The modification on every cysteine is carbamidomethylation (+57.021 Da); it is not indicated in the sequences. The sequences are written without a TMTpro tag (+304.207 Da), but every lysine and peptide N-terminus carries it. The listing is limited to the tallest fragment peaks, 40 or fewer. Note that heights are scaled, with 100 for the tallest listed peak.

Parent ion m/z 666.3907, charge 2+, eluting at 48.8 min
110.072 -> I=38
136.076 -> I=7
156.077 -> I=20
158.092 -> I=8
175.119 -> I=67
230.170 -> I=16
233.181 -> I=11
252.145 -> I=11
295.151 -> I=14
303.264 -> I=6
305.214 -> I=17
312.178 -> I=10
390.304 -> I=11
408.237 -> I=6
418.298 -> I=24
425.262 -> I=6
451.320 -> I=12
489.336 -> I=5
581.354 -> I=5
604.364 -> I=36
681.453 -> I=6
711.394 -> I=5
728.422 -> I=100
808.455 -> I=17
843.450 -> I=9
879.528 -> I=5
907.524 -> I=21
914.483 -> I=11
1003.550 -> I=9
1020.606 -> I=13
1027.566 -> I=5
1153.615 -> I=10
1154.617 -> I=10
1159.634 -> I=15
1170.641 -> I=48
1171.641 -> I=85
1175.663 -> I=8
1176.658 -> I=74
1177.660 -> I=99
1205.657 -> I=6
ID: LADFGVLHR
P(correct): 99%
Next best: none in contention
PTMs: only the fixed ones
Chemical formula: C55[13C]7H99N15[15N]2O15
Theoretical neutral mass: 1330.7682 Da
Bond coverage: 8 of 8
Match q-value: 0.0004
Species: Homo sapiens
Neutral mass: 1330.767 Da
Peak assignments:
110.072 → H immonium
158.092 → y1-NH3
175.119 → y1
295.151 → y2-NH3
305.214 → whole tag
312.178 → y2
390.304 → a1
408.237 → y3-NH3
418.298 → b1
425.262 → y3
489.336 → b2
581.354 → y5
604.364 → b3
711.394 → y6-NH3
728.422 → y6
808.455 → b5
843.450 → y7
879.528 → a6
907.524 → b6
914.483 → y8
1020.606 → b7

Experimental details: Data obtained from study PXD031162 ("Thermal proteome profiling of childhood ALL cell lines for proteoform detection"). Species of origin: Homo sapiens. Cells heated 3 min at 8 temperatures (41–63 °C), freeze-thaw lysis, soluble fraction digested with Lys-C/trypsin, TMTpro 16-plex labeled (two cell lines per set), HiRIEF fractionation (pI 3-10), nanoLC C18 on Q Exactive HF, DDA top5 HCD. Sample details: material: cells; health: childhood B cell precursor acute lymphoblastic leukemia; extract: soluble protein after heat treatment; fraction: 55. The protease here was trypsin. Instrument and fragmentation method: Q Exactive HF, HCD.